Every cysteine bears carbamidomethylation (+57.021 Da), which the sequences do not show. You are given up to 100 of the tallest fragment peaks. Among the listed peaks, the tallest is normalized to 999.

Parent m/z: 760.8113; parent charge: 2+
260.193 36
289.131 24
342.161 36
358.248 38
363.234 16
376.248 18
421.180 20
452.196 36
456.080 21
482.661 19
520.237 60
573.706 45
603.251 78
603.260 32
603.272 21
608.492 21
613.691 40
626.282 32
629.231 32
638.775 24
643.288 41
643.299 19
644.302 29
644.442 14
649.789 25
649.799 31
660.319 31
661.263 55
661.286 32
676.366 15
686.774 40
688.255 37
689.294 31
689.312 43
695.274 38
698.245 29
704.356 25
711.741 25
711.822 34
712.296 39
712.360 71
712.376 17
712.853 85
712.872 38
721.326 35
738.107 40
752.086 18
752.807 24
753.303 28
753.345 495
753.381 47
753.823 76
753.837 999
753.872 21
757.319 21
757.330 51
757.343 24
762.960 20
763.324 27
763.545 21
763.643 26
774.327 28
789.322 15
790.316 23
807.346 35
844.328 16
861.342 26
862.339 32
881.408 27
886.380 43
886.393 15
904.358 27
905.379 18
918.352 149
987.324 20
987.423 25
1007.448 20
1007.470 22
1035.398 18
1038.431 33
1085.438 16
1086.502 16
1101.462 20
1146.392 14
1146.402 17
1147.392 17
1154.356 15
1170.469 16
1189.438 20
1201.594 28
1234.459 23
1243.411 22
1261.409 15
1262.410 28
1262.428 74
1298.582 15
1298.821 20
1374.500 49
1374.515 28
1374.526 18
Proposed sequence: MRAEDGENY(+79.97)DIK (0.90)
PTMs: phosphorylation on Y9 | Monoisotopic mass: 1519.6014 Da | Precursor mass error: +4.4 ppm | Intensity explained: 13% | Bond coverage: 7 of 11 | Observed mass: 1519.608 Da | Residues the ladder does not order: R2-D5, N8-Y9
Fragment matches: y2 = 260.19, y6 = 861.34, y7 = 918.35, y11^2 = 695.27, b5 = 603.26, b7 = 789.32, b9 = 1146.39, b9^2 = 573.71, b10 = 1261.41, b11 = 1374.50, y6-17 = 844.33, y11-17^2 = 686.77, b3-17 = 342.16, b10-18 = 1243.41, p-98^2 = 711.82, b9+i = 1147.39

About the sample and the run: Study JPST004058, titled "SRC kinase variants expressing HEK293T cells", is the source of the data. The sample was taken from Homo sapiens. Sample conditions: strain: HEK293T; material: cell lysate; extract: TiO2 phosphopeptide enrichment. Enzyme: trypsin.